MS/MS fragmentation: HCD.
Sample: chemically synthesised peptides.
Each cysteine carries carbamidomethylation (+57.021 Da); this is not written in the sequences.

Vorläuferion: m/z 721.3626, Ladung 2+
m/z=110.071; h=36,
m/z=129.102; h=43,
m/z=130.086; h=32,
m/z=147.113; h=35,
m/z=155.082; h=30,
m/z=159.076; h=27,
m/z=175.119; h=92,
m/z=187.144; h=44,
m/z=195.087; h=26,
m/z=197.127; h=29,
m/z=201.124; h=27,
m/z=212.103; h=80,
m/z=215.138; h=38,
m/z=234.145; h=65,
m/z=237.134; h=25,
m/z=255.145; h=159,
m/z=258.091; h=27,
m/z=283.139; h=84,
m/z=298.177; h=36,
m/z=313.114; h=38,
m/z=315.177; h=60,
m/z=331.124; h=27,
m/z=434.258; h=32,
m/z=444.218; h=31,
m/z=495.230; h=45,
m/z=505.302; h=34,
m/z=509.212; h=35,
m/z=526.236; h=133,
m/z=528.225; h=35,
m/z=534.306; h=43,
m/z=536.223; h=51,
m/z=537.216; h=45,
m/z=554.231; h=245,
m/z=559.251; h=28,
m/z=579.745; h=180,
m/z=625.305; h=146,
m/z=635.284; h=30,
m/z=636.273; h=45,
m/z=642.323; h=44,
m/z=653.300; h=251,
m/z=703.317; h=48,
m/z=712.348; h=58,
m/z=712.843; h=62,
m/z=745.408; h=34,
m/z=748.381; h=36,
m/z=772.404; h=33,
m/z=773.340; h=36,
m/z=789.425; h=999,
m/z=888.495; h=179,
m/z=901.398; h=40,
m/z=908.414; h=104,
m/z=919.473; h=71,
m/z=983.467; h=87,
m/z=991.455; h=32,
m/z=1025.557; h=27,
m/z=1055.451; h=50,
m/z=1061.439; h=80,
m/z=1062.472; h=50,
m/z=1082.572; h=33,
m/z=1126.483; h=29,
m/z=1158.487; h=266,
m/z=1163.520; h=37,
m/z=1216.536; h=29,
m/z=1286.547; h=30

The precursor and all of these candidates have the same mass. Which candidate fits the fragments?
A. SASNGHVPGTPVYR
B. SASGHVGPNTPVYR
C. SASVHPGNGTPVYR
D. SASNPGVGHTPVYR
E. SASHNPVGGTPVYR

The answer is SASNGHVPGTPVYR, option A. The b and y ion matches total 11 for A, 5 for B, 5 for C, 7 for D and 5 for E.

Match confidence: 0.99
Peak labels:
110.071 → Imm-H
155.082 → int PG
159.076 → b2
175.119 → y1
195.087 → int GH
197.127 → int VP
237.134 → int HV
298.177 → int TPV
526.236 → a6
534.306 → y4
536.223 → b6-18
554.231 → b6
625.305 → b13-18^2+
635.284 → b7-18
636.273 → b7-17
642.323 → y12^2+
653.300 → b7
712.348 → prec-18^2+
712.843 → prec-17^2+
772.404 → y7-17
789.425 → y7
888.495 → y8
908.414 → b10
1025.557 → y9
1082.572 → y10